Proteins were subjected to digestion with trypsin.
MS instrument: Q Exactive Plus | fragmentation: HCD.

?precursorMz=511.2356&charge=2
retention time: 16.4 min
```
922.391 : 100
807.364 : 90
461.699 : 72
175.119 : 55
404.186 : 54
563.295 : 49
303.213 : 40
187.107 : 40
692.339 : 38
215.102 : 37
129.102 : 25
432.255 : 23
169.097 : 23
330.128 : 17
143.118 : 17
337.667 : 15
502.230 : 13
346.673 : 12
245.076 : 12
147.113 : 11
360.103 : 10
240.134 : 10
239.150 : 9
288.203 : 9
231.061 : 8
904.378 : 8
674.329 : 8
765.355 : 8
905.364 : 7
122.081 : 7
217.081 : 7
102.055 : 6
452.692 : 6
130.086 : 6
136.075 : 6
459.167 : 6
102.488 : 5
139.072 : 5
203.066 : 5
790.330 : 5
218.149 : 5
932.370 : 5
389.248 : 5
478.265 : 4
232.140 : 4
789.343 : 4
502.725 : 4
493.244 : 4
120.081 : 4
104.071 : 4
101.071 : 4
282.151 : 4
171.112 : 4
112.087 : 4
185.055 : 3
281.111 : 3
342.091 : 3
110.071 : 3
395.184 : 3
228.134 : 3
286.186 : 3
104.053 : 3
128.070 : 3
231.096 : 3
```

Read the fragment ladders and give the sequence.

The precursor at m/z 511.2356, charge 2+, has a neutral mass of 1020.457 Da.

Here is the y series, read from the C-terminus and starting from water plus a proton (19.018):
y1 175.119: +156.101 = R
y2 303.213: +128.094 = K
y3 432.255: +129.042 = E
y4 563.295: +131.040 = M
y5 692.339: +129.044 = E
y6 807.364: +115.025 = D
y7 922.391: +115.027 = D
The gap from the last y ion to the whole peptide (MH+) is 99.07, which corresponds to V

b ladder, starting at 1.007 for a proton, read from the N-terminus:
b2 215.102: +214.095 = possibly D + V (order not shown)
b3 330.128: +115.026 = D
b4 459.167: +129.039 = E

The matching sequence is VDDEMEKR, which has a calculated mass of 1020.455 Da.

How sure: 99%
Identified fragments: 102.06 -> Imm-E, 104.05 -> Imm-M, 112.09 -> Imm-R-NH3, 175.12 -> y1, 187.11 -> a2, 203.07 -> DD-CO internal, 215.10 -> b2, 217.08 -> DE-CO internal, 231.06 -> DD internal, 245.08 -> DE internal, 282.15 -> y4^2, 286.19 -> y2-NH3, 303.21 -> y2, 330.13 -> b3, 337.67 -> y5-H2O^2, 342.09 -> DDE-H2O internal, 346.67 -> y5^2, 360.10 -> DDE internal, 395.18 -> y6-H2O^2, 404.19 -> y6^2, 432.26 -> y3, 452.69 -> y7-H2O^2, 459.17 -> b4, 461.70 -> y7^2, 502.23 -> precursor-H2O^2, 502.73 -> precursor-NH3^2, 563.30 -> y4, 674.33 -> y5-H2O, 692.34 -> y5, 807.36 -> y6, 904.38 -> y7-H2O, 905.36 -> y7-NH3, 922.39 -> y7